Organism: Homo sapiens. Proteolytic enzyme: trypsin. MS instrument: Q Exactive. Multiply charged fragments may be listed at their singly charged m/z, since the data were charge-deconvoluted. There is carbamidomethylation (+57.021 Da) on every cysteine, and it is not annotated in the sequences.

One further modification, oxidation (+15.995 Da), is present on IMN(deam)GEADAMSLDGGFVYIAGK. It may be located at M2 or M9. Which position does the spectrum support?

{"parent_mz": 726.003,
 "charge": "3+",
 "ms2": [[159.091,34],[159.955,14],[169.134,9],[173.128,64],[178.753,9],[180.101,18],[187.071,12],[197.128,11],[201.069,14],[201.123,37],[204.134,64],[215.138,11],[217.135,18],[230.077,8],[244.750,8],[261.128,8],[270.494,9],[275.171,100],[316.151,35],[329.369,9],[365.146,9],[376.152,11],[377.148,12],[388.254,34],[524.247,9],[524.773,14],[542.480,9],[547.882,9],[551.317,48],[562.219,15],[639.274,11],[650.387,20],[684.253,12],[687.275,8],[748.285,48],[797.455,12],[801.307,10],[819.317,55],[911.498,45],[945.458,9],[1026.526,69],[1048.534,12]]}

b5 at 562.219, b7 at 748.285 and b8 at 819.317 can be matched with the modification on M2, but not with it on M9. Position of the modification: M2. Written out: IM(ox)N(deam)GEADAMSLDGGFVYIAGK.

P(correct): 98%
Assigned peaks:
173.13 → int. SL-CO
187.07 → int. GE
197.13 → b2-CH4SO
201.12 → int. SL
204.13 → y2
230.08 → int. DGG
261.13 → b2
275.17 → y3
316.15 → int. SLD
376.15 → b3
377.15 → int. DGGF
388.25 → y4
551.32 → y5
562.22 → b5
650.39 → y6
748.29 → b7
797.46 → y7
801.31 → b8-H2O
819.32 → b8
911.50 → y9
1026.53 → y10